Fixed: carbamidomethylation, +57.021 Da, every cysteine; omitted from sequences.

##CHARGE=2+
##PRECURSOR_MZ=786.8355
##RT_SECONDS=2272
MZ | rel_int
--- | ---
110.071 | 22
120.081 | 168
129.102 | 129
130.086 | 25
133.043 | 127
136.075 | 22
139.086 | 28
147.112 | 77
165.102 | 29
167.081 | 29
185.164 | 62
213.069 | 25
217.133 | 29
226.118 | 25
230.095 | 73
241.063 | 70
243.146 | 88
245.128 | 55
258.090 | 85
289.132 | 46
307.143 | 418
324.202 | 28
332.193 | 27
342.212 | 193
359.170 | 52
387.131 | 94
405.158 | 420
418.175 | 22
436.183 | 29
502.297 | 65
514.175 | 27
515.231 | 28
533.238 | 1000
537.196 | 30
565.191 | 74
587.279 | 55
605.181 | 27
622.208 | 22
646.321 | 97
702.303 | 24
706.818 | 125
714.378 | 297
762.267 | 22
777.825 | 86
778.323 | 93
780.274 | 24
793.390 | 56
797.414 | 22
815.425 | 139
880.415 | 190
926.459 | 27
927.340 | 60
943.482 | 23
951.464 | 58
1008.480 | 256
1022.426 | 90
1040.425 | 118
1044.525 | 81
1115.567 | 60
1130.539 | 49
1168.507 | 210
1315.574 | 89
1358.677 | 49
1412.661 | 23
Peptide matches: {"CPFCGASFLPECK": "99%"}
Mods: only the fixed ones | Elemental formula: C68H101N17O20S3 | Precursor error: -0.4 ppm | Bonds covered: 12 of 12 | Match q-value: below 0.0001 | From protein: Coatomer subunit alpha (NEZAVI_LOCUS3146, A0A9P0H3A2) | Location: 1172-1184 | Taxon: Nezara viridula | Observed mass: 1571.656 Da | Residues the ladder does not order: none
Ions assigned: 120.08 = imm F, 129.10 = y(1)-H2O, 130.09 = y(1)-NH3, 133.04 = a(1), 147.11 = y(1), 217.13 = internal PF-CO, 230.10 = a(2), 245.13 = internal PF, 258.09 = b(2), 289.13 = y(2)-H2O, 307.14 = y(2), 387.13 = internal PEC, 405.16 = b(3), 418.18 = y(3)-H2O, 436.18 = y(3), 515.23 = y(4)-H2O, 533.24 = y(4), 537.20 = a(4), 565.19 = b(4), 622.21 = b(5), 646.32 = y(5), 706.82 = y(12)++, 762.27 = b(7)-H2O, 777.83 = p-H2O++, 778.32 = p-NH3++, 780.27 = b(7), 793.39 = y(6), 880.42 = y(7), 927.34 = b(8), 951.46 = y(8), 1008.48 = y(9), 1022.43 = b(9)-H2O, 1040.43 = b(9), 1168.51 = y(10), 1315.57 = y(11)

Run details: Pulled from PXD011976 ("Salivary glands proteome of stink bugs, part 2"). This one is from Nezara viridula. The protein sample was treated with trypsin for digestion. Mass spectrometer: Q Exactive Plus.